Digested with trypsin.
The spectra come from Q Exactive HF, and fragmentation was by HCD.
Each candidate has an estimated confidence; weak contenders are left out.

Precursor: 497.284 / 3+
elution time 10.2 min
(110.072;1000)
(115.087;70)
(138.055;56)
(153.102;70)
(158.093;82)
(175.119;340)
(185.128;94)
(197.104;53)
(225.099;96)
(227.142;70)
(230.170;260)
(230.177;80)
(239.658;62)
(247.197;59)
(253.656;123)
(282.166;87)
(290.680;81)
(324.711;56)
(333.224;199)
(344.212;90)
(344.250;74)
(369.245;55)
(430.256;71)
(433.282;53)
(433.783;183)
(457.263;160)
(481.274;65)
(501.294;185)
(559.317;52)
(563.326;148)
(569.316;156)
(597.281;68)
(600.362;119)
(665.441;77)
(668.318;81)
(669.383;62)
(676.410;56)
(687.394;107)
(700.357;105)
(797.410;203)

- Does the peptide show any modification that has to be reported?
  Yes, a TMT 6/10/11-plex tag on the N-terminus.

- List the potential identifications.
  * [TMT6plex]-RHGIPMSHVAR (prob. 99%)

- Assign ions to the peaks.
  y1	175.119
y5	569.316
y6	700.357
y7	797.410
b3^2	290.680
y1-NH3	158.093
b2-NH3^2	253.656
b3-NH3	563.326
b3-NH3^2	282.166
b4-NH3	676.410
int. SH-CO	197.104
int. SH	225.099
immonium H	110.072
intact tag	230.170

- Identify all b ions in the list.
  b3.

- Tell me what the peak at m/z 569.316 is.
  The ion at m/z 569.316 is y5, corresponding to the last 5 residues (SHVAR), charge 1+.

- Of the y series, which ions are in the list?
  y1, y5, y6 and y7.

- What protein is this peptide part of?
  Low molecular weight phosphotyrosine protein phosphatase (ACP1, P24666), residues 66 to 76.